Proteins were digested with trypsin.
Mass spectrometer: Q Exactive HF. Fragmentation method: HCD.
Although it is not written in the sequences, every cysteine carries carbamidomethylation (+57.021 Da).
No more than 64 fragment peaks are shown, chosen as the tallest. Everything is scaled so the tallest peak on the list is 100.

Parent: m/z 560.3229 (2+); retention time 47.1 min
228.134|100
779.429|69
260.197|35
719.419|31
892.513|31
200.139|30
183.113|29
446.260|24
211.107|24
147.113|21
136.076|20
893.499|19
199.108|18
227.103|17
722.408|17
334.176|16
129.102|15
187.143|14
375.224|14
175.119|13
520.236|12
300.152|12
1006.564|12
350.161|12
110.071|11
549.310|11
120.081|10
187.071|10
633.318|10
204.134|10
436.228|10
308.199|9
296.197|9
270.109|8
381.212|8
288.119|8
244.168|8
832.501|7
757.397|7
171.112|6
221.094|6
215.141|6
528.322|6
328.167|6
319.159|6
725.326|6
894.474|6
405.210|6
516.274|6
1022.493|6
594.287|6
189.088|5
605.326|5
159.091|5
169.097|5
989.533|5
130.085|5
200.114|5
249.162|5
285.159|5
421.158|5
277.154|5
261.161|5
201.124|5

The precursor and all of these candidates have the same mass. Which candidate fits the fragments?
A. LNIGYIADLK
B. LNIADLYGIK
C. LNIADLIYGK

Option A: LNIGYIADLK. How many b and y ions does each candidate match? 9 for A, 6 for B and 6 for C.

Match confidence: near certain
Explained peaks: 129.102 y1-H2O, 130.085 y1-NH3, 136.076 Y immonium, 147.113 y1, 171.112 IG internal, 187.071 AD internal, 200.139 a2, 211.107 b2-NH3, 221.094 GY internal, 228.134 b2, 249.162 YI-CO internal, 260.197 y2, 277.154 YI internal, 334.176 IGY internal, 375.224 y3, 381.212 b4-NH3, 405.210 GYIA internal, 446.260 y4, 722.408 y6, 779.429 y7, 892.513 y8, 989.533 y9-NH3, 1006.564 y9